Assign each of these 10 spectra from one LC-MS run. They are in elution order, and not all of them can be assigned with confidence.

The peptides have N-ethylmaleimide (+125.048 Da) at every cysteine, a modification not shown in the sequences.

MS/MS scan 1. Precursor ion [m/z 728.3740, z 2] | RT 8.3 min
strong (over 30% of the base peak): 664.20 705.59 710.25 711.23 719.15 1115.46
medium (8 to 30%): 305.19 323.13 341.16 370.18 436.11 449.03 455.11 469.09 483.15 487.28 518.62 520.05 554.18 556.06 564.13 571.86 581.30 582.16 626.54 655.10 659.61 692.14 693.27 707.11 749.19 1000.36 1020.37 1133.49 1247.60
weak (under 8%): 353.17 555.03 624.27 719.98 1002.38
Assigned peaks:
719.15 → precursor-18^2
1115.46 → b11
1020.37 → y10
1247.60 → y12
341.16 → y3
749.19 → y7
692.14 → y6
1133.49 → y11
305.19 → b3-18
707.11 → b7
436.11 → b4
323.13 → b3
1000.36 → b10
1002.38 → y10-18
624.27 → y12^2
Candidate peptides:
1) HANIGTIGHVDHGK - 0.99
Explained intensity: 34%
Precursor neutral mass: 1454.733 Da

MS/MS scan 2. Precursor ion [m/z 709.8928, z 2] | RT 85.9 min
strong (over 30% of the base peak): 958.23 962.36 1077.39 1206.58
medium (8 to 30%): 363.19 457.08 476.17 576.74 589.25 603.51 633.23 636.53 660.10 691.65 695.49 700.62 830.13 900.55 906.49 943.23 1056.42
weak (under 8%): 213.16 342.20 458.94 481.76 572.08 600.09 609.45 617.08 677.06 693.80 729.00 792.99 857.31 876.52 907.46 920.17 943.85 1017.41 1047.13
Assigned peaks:
1206.58 → y10
962.36 → y8
1077.39 → y9
660.10 → y11^2
589.25 → y5
1056.42 → b9
457.08 → b4
363.19 → y3
476.17 → y4
603.51 → y10^2
830.13 → b7
943.23 → b8
700.62 → precursor-18^2
213.16 → b2
572.08 → y5-17
342.20 → b3
481.76 → y8^2
Candidate peptides:
1) VLEDPYILITDK - 0.99
Explained intensity: 62%
Precursor neutral mass: 1417.771 Da

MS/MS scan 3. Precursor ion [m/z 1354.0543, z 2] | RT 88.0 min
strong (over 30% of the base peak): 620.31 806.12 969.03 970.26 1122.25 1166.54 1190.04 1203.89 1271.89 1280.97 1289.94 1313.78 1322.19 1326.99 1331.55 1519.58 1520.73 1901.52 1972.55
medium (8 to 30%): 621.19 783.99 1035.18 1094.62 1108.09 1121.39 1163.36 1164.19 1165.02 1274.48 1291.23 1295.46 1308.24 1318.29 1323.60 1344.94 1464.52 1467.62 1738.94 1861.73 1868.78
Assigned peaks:
1519.58 → y13
1520.73 → y13 isotope
620.31 → y5
806.12 → y7
969.03 → y8
1163.36 → y10
621.19 → y5 isotope
1164.19 → y10 isotope
1861.73 → y16
Candidate peptides:
1) CFPCGSGGCPQMGHYADRYPGK selected as M+1 - 0.85
Explained intensity: 26%
From protein: Pancreatic triacylglycerol lipase (Pnlip, Q6P8U6)
Taxon: Mus musculus
Precursor neutral mass: 2706.094 Da (M+1 peak)

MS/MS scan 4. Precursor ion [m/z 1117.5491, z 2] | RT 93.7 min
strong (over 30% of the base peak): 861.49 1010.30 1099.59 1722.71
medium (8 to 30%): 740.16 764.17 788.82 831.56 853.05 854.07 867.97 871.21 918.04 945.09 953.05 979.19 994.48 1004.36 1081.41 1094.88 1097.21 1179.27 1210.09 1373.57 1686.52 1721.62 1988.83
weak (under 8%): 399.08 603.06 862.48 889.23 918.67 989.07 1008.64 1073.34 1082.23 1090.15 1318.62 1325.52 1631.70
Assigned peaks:
861.49 → y14^2
1010.30 → y17^2
1721.62 → y14
918.04 → y15^2
994.48 → b17^2
740.16 → y6
603.06 → y5
399.08 → b4
1325.52 → y11
Candidate peptides:
1) VDIALPCATQNELHLEDAR selected as M+1 - 0.99
Explained intensity: 32%
Precursor neutral mass: 2233.084 Da (M+1 peak)

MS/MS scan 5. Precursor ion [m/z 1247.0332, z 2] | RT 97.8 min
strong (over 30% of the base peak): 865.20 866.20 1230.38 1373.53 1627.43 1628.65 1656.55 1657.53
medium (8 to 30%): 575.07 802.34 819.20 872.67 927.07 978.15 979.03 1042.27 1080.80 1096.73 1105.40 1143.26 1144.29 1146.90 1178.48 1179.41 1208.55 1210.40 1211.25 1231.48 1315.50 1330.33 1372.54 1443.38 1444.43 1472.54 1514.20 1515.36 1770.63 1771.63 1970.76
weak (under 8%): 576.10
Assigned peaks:
1230.38 → y9
1656.55 → y13
1231.48 → y9 isotope
1771.63 → y14 isotope
1770.63 → y14
819.20 → b7-17
1143.26 → y8
1146.90 → y18^2
1042.27 → y7
1080.80 → y17^2
1144.29 → y8 isotope
Candidate peptides:
1) SIMINYNPETVSTDYDMCDR selected as M+1 - 0.70
2) TIMVNYNPETVSTDYDMCDR selected as M+1 - 0.10
Precursor neutral mass: 2492.052 Da (M+1 peak)

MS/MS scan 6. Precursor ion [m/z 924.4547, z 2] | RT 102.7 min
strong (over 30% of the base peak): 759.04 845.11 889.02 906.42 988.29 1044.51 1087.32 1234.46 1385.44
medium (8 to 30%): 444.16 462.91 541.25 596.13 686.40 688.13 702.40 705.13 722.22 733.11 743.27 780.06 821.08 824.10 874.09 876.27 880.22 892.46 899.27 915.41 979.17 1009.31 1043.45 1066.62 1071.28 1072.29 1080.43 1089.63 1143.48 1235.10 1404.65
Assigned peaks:
1234.46 → y11
988.29 → y9
759.04 → y7
845.11 → y16^2
1087.32 → y10
889.02 → y17^2
915.41 → precursor-18^2
541.25 → y5
688.13 → y6
874.09 → y8
1404.65 → y13
743.27 → b8-18
1071.28 → b11-18
733.11 → a8
1143.48 → b12-17
596.13 → b7-18
444.16 → b5
Candidate peptides:
1) ASLGDGIFVNDAFGTAHR - 0.99
Explained intensity: 50%
Precursor neutral mass: 1846.895 Da

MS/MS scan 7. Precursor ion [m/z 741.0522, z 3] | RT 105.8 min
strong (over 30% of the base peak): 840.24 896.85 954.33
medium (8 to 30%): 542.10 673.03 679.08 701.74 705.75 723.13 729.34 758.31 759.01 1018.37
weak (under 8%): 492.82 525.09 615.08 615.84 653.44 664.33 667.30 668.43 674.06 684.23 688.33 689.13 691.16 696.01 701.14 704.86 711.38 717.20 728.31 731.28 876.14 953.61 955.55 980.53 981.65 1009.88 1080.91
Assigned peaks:
840.24 → y14^2
954.33 → y16^2
896.85 → y15^2
679.08 → y17^3
758.31 → y13^2
673.03 → y11^2
1018.37 → y17^2
701.74 → y12^2
542.10 → b5
525.09 → b5-17
876.14 → b8
Candidate peptides:
1) ANQDLYNGDFVPLLESIRR selected as M+1 - 0.85
Explained intensity: 65%
Precursor neutral mass: 2220.135 Da (M+1 peak)

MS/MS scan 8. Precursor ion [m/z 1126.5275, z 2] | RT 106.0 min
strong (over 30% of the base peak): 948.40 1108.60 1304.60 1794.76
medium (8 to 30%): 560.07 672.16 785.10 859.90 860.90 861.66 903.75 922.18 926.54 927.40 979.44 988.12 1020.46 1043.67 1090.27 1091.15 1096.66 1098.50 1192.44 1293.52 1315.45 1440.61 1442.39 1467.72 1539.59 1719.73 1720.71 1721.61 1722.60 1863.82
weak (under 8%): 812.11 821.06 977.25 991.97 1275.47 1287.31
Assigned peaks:
1794.76 → y17
1440.61 → y13
1293.52 → y12
1020.46 → y9
1315.45 → b14-18
560.07 → y5
1192.44 → y11
1539.59 → y14
812.11 → b9
1275.47 → y12-18
Candidate peptides:
1) PGSSEPSAVFTGDTLFVAGCGK - 0.90
Explained intensity: 19%
From protein: Hydroxyacylglutathione hydrolase, mitochondrial (Hagh, Q99KB8)
Taxon: Mus musculus
Precursor neutral mass: 2251.040 Da

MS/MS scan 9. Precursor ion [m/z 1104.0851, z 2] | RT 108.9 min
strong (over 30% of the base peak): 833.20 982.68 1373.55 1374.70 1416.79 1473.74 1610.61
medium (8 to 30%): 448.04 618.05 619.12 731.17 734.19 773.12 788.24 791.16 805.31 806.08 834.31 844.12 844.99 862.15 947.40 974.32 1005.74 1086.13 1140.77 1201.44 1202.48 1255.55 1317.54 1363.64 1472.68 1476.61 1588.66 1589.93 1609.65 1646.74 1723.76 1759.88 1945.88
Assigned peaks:
982.68 → y19^2
1373.55 → y13
833.20 → b8
618.05 → y6
734.19 → b7
1472.68 → y14
731.17 → y7
1201.44 → y11
805.31 → a8 or y15^2
1609.65 → y15
844.12 → y8
619.12 → y6 isotope
862.15 → y16^2 or a9
1945.88 → y19-18
1588.66 → b15
448.04 → y4
Candidate peptides:
1) IEAGIIHVGDEVEILGLGEDK selected as M+1 - 0.99
Explained intensity: 37%
Precursor neutral mass: 2206.156 Da (M+1 peak)

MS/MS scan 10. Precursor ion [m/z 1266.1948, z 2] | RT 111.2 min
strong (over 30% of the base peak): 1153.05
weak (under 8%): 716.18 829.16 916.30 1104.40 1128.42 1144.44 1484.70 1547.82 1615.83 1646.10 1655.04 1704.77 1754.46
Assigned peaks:
1153.05 → y20^2
916.30 → y7
1484.70 → y12
1615.83 → b15
1128.42 → y9
Candidate peptides:
1) LLPPPSEELALNELVSLTCLVR - 0.45
2) LIPPPSEELALNELVSLTCLVR - 0.45
Precursor neutral mass: 2530.375 Da

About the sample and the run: Proteolytic enzyme: trypsin. Precursors were fragmented using CID; instrument: Orbitrap Fusion Lumos. The fragment scans are low resolution (about ±0.5 m/z).